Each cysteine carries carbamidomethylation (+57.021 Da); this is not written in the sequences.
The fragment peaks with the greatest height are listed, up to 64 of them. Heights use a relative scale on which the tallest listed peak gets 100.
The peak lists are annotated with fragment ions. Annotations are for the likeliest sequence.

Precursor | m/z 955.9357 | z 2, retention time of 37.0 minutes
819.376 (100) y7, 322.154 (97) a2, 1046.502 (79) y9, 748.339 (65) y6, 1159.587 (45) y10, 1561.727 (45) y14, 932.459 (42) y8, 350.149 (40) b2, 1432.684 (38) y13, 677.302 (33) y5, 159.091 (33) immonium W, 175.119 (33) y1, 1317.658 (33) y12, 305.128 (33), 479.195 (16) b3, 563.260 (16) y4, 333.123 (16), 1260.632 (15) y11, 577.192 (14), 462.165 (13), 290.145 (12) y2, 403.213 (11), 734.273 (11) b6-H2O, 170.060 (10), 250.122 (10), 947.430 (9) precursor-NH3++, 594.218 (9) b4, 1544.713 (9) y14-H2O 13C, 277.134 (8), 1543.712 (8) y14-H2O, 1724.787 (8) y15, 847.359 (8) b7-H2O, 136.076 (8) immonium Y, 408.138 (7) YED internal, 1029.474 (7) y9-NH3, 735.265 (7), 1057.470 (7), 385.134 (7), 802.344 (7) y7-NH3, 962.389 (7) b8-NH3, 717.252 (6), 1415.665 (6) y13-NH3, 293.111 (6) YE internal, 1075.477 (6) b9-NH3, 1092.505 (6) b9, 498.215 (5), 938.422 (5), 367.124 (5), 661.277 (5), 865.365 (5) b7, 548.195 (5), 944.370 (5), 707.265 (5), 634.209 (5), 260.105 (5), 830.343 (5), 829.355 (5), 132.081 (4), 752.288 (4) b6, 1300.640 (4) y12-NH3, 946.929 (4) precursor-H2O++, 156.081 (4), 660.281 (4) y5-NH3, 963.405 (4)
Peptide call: WYEDGTLNLAANCLDR (0.99)
Mods: only the fixed ones
Calculated monoisotopic mass: 1909.8629 Da
Matched intensity: 81%
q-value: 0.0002
Protein match: Acetyl-coenzyme A synthetase (acs, Q8X5T5)
Location: 69-84
Measured neutral mass: 1909.857 Da

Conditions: The sample originates from Escherichia coli. Sample conditions: material: cells; extract: insoluble protein aggregates (detergent-washed pellet). Protease for the digest: trypsin. Tandem mass spectra were obtained on Q Exactive HF.